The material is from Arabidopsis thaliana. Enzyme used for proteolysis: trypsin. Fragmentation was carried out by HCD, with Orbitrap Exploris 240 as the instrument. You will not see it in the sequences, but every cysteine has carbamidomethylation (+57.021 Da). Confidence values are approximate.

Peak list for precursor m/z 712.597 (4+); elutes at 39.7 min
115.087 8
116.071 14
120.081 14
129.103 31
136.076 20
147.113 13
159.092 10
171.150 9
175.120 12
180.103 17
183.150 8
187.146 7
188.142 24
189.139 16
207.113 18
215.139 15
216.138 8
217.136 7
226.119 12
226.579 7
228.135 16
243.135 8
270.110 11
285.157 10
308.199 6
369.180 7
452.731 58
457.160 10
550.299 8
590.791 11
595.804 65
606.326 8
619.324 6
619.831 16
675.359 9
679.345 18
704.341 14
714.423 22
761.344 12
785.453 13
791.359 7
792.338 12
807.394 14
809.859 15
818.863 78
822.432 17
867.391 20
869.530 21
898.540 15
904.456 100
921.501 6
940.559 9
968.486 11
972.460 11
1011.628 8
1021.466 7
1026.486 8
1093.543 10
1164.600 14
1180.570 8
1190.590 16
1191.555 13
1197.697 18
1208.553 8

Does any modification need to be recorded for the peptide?
None to report.

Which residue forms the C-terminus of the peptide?
That is arginine (R).

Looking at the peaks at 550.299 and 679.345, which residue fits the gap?
Measured gap 129.046 versus residue mass 129.043: a match to glutamate (E).

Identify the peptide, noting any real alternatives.
TSEKPGRPDPDPEDDPPIPQEVFER, secure

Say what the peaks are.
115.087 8 none
116.071 14 none
120.081 14 imm. F
129.103 31 none
136.076 20 none
147.113 13 none
159.092 10 none
171.150 9 none
175.120 12 y1
180.103 17 none
183.150 8 none
187.146 7 none
188.142 24 none
189.139 16 none
207.113 18 none
215.139 15 none
216.138 8 none
217.136 7 none
226.119 12 y3(2+)
226.579 7 none
228.135 16 none
243.135 8 none
270.110 11 none
285.157 10 b8(3+)
308.199 6 int. PPI
369.180 7 none
452.731 58 y7(2+)
457.160 10 int. DPED
550.299 8 y4
590.791 11 b11(2+)
595.804 65 none
606.326 8 y10(2+)
619.324 6 none
619.831 16 none
675.359 9 none
679.345 18 y5
704.341 14 none
714.423 22 none
761.344 12 b14(2+)
785.453 13 none
791.359 7 none
792.338 12 none
807.394 14 y6
809.859 15 b15-H2O(2+)
818.863 78 b15(2+)
822.432 17 none
867.391 20 b16(2+)
869.530 21 none
898.540 15 none
904.456 100 y7
921.501 6 none
940.559 9 none
968.486 11 b9
972.460 11 b18(2+)
1011.628 8 none
1021.466 7 none
1026.486 8 none
1093.543 10 none
1164.600 14 none
1180.570 8 b11
1190.590 16 none
1191.555 13 none
1197.697 18 none
1208.553 8 none
Probable co-eluting peptide: VQGEILAPALTNAK (2+, m/z 712.91): y1 147.113, b2 228.135, y7 714.423, y8 785.453, y9 898.540, y10 1011.628, y12 1197.697